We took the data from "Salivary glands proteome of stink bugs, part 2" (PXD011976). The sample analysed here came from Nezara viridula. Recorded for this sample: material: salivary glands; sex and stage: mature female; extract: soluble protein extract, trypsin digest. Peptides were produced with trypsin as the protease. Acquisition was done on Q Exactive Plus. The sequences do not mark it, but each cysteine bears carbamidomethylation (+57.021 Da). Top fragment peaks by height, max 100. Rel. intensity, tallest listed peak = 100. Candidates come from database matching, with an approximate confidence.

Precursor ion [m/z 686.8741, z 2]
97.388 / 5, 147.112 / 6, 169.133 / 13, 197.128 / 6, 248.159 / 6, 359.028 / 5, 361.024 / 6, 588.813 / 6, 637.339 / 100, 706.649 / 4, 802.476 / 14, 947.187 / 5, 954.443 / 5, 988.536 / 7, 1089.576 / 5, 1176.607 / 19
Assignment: VPSTADSRPTITK
P(correct): 99%
Formula: C58H101N17O21 | Monoisotopic mass: 1371.7358 Da | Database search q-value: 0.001 | Protein: Uncharacterized protein (NEZAVI_LOCUS11039, A0A9P0MP64) | Protein positions: 2975-2987 | Species: Nezara viridula | Precursor neutral mass: 1371.734 Da | Residues the ladder does not order: A5-D6, S7-I11
Matched peaks: 637.339 (y12++), 1176.607 (y11), 802.476 (y7), 169.133 (a2), 988.536 (y9), 147.112 (y1), 248.159 (y2), 588.813 (y11++), 197.128 (b2), 1089.576 (y10)